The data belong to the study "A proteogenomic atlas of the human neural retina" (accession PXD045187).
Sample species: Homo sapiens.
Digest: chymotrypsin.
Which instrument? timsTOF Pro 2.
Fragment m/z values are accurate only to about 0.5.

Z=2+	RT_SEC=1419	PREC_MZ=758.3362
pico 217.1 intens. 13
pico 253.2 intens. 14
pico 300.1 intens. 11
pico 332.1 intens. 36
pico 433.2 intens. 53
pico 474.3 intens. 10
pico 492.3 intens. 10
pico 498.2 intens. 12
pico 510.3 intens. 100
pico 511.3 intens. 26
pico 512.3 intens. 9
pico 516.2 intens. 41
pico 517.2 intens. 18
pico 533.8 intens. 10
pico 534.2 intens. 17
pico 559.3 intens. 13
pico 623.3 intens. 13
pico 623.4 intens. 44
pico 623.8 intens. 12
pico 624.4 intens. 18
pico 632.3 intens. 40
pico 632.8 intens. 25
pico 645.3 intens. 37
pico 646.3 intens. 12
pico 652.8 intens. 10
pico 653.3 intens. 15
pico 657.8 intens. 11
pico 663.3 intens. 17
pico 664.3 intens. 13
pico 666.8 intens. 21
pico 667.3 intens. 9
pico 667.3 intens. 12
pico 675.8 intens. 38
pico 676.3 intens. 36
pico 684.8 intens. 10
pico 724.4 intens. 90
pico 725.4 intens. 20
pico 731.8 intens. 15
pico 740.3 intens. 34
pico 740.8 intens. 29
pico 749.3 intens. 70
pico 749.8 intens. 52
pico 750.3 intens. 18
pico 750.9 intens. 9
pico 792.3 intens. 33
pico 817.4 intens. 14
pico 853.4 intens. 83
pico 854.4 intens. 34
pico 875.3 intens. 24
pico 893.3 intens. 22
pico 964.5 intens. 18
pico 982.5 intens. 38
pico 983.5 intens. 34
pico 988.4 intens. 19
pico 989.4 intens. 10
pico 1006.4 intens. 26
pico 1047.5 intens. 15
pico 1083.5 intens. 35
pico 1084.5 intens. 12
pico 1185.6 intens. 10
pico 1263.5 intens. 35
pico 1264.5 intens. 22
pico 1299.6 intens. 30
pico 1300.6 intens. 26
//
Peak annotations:
253.2	y(2)
510.3	y(4)
623.4	y(5)
724.4	y(6)
853.4	y(7)
982.5	y(8)
1083.5	y(9)
1299.6	y(11)
217.1	b(2)
332.1	b(3)
433.2	b(4)
534.2	b(5)
663.3	b(6)
792.3	b(7)
893.3	b(8)
1006.4	b(9)
1263.5	b(11)
632.3	b(11)++
675.8	b(12)++
964.5	y(8)-H2O
516.2	b(5)-H2O
645.3	b(6)-H2O
875.3	b(8)-H2O
988.4	b(9)-H2O
749.3	p-H2O++
511.3	y(4) 13C
517.2	b(5)-H2O 13C
646.3	b(6)-H2O 13C
725.4	y(6) 13C
854.4	y(7) 13C
989.4	b(9)-H2O 13C
1084.5	y(9) 13C
1264.5	b(11) 13C
1300.6	y(11) 13C
Plausible peptides:
- SEDTTEETLKESF, 0.99
Chemical formula: C63H98N14O29; Calculated mass: 1514.6624 Da; Backbone bonds with an ion: 10 of 12; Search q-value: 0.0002; From protein: Nucleolin (NCL, P19338); Location: 580-592; Species: Homo sapiens; Precursor neutral mass: 1514.658 Da